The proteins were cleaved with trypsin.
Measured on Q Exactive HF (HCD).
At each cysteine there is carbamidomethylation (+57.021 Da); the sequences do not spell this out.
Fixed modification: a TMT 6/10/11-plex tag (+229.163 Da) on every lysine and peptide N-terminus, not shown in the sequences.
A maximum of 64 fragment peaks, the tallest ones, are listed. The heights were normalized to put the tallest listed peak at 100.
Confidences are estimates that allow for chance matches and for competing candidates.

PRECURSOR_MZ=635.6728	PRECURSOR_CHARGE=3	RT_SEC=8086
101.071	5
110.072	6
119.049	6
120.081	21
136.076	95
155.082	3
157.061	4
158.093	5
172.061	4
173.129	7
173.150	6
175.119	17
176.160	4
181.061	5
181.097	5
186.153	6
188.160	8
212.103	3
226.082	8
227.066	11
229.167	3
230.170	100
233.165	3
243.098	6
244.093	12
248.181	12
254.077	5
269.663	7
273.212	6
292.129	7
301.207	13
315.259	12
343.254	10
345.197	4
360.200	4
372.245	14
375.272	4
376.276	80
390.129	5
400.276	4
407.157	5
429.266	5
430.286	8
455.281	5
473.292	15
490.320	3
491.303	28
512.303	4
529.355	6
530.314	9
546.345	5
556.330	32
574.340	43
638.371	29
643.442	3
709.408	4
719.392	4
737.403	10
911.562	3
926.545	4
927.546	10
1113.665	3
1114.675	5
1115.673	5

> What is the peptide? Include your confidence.
AATTYQDSSLFDK
Estimated probability: 0.99
Not ruled out: n/a

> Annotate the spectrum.
y1: 376.276
y2: 491.303
y3: 638.371
b1: 301.207
b2: 372.245
b3: 473.292
b4: 574.340
b5: 737.403
b3-H2O: 455.281
b4-H2O: 556.330
b5-H2O: 719.392
a1: 273.212
a4: 546.345
a5: 709.408
internal QD: 244.093
internal YQ: 292.129
internal YQD: 407.157
immonium Q: 101.071
immonium F: 120.081
immonium Y: 136.076
tag ion: 230.170